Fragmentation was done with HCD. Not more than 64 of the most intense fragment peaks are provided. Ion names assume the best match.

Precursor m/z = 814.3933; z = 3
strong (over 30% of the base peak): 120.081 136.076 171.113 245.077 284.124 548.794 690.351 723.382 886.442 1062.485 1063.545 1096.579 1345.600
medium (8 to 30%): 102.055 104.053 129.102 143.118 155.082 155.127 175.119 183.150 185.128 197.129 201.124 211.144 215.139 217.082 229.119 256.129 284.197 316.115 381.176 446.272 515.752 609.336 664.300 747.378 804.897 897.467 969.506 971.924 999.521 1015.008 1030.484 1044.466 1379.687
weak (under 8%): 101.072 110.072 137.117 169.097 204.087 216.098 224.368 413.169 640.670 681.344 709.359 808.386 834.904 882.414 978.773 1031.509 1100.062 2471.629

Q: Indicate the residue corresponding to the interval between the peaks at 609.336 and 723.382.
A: The step is 114.046; asparagine (N) has residue mass 114.043 and matches it.

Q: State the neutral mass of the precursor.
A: 2440.158 Da, which is the difference m/z − 1.00728 multiplied by 3.

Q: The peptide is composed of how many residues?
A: Peptide length = 22 residues.

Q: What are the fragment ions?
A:
* 102.055 = imm E
* 110.072 = imm H
* 136.076 = imm Y
* 155.082 = internal PG
* 169.097 = internal AP
* 175.119 = y1
* 183.150 = internal IP-CO
* 201.124 = internal SI
* 211.144 = internal IP
* 216.098 = internal NT
* 217.082 = a2
* 245.077 = b2
* 284.124 = internal PGE
* 316.115 = b3
* 381.176 = internal PGEP
* 413.169 = b4
* 446.272 = y4
* 548.794 = y9²⁺
* 609.336 = y5
* 664.300 = b13-H2O²⁺
* 681.344 = y12-H2O²⁺
* 690.351 = y12²⁺
* 709.359 = y19³⁺
* 723.382 = y6
* 808.386 = prec-H2O³⁺
* 886.442 = y7
* 999.521 = y8
* 1015.008 = y18²⁺
* 1044.466 = b10-H2O
* 1062.485 = b10
* 1063.545 = y19²⁺
* 1096.579 = y9
* 1345.600 = b13
* 1379.687 = y12

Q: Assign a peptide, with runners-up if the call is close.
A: N[Deamidated]EAPPNTHSIPGEPLYNYASIR [0.99]